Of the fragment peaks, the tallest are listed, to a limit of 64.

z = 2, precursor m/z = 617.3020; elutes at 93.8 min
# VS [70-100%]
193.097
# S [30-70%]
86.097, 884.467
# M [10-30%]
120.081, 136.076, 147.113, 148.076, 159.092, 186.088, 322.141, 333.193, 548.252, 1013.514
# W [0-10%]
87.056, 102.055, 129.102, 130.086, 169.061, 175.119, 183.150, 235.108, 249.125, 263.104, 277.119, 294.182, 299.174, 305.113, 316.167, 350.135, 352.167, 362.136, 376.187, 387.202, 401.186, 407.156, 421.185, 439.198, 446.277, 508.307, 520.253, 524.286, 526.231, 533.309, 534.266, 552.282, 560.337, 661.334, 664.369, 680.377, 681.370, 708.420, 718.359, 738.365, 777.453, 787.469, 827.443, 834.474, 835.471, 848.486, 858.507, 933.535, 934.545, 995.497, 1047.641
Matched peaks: 147.11 = y1+, 333.19 = y2+, 446.28 = y3+, 533.31 = y4+, 680.38 = y5+, 827.44 = y6+, 884.47 = y7+, 1013.51 = y8+, 350.14 = b2+, 407.16 = b3+, 129.10 = y1-H2O+, 130.09 = y1-NH3+, 316.17 = y2-NH3+, 995.50 = y8-H2O+, 193.10 = a1+, 322.14 = a2+, 235.11 = int. FS, 352.17 = int. GFF, 387.20 = int. SLW, 439.20 = int. GFFS, 86.10 = immonium L/I, 102.06 = immonium E, 120.08 = immonium F, 136.08 = immonium Y, 159.09 = immonium W
Putative peptide: (+57.02)-YEGFFSLWK
How sure: fairly high
Calculated monoisotopic mass: 1232.5866 Da
Precursor mass error: +2.3 ppm
Matched intensity: 68%
Backbone bonds with an ion: 8 of 8
Protein match: Mitochondrial 2-oxoglutarate/malate carrier protein (SLC25A11, Q02978)
Location: 272-280
Order taken from the database: none

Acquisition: Sampled organism(s): Homo sapiens. The sample: material: cells; extract: anti-Flag immunoprecipitation. Proteins were digested with trypsin. MS/MS on Q Exactive HF, fragmentation by HCD.